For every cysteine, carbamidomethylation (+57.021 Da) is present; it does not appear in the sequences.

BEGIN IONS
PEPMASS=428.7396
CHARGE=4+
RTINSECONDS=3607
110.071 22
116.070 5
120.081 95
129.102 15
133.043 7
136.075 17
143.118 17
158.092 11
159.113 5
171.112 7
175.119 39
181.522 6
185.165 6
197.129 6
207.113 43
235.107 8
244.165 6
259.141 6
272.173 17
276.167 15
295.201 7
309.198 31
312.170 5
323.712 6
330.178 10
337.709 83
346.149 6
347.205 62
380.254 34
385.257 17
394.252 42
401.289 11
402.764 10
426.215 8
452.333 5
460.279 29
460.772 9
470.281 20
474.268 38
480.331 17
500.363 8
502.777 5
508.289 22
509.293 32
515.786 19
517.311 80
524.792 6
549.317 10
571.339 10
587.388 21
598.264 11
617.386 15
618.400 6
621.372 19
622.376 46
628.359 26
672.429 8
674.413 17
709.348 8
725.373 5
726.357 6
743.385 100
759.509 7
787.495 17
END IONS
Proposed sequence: RPILHGLCTFGIATR
Confidence: almost certain, 99%
Modifications: only the fixed ones
Molecular formula: C76H126N24O19S
Calculated mass: 1710.9352 Da
Matched intensity: 51%
Cleavages seen: 10 of 14
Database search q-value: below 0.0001
Species: Toxoplasma gondii
Neutral mass: 1710.929 Da
Order taken from the database: R1-L4, G11-I12
Annotated peaks:
175.119,y1+
276.167,y2+
347.205,y3+
517.311,y5+
480.331,b4+
617.386,b5+
309.198,b5++
674.413,b6+
337.709,b6++
787.495,b7+
394.252,b7++
474.268,b8++
524.792,b9++
158.092,y1-NH3+
259.141,y2-NH3+
330.178,y3-NH3+
515.786,b9-H2O++
452.333,a4+
143.118,GL-CO internal
171.112,GL internal
110.071,imm H
120.081,imm F
133.043,imm C(cam)

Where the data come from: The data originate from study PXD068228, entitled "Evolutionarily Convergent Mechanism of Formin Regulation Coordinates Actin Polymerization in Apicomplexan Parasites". Species: Toxoplasma gondii ME49. Conditions of this sample: strain: ME49; extract: in-gel tryptic digest. enzyme=trypsin. Spectra were acquired on Orbitrap Eclipse.